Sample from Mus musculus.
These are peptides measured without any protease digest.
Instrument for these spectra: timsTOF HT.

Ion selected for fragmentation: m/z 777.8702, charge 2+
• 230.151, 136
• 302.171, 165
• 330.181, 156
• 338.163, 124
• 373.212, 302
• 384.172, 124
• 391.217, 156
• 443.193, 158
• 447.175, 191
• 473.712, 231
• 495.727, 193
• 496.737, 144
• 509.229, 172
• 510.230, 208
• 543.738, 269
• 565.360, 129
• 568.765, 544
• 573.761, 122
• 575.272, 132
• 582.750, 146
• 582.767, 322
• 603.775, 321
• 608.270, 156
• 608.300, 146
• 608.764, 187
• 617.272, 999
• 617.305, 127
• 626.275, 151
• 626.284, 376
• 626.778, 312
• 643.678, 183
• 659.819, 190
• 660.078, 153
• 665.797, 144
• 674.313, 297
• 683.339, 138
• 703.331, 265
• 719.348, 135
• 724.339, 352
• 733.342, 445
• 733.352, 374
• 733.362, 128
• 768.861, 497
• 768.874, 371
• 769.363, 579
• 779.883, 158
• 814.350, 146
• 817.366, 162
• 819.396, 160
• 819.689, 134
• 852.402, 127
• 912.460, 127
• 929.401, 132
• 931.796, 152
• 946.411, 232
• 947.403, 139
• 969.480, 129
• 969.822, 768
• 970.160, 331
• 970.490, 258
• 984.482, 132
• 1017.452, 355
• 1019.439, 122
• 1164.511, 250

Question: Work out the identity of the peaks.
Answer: 391.22 y4; 852.40 y8; 447.18 b4; 575.27 b5 +K; 703.33 b6 +Q; 817.37 b7 +N; 946.41 b8 +E; 473.71 b8++; 1017.45 b9 +A; 509.23 b9++; 1164.51 b10 +F; 582.77 b10++; 626.28 b11++ +S; 733.34 b13++ +LT; 373.21 y4-H2O; 929.40 b8-NH3; 573.76 b10-H2O++; 617.27 b11-H2O++; 674.31 b12-NH3++; 724.34 b13-H2O++; 768.86 precursor-H2O++; 769.36 precursor-NH3++; 230.15 internal-TK; 302.17 internal-SLT

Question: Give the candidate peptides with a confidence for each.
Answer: SEETKQNEAFSLTA 0.99

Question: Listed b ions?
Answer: b4, b5, b6, b7, b8, b9, b10, b11 and b13.

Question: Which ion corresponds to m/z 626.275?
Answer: The signal at m/z 626.275 corresponds to b11++, namely the first 11 residues (SEETKQNEAFS), charge 2+.

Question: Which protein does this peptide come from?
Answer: Complement C3 (C3, P01027), residues 1321 to 1334.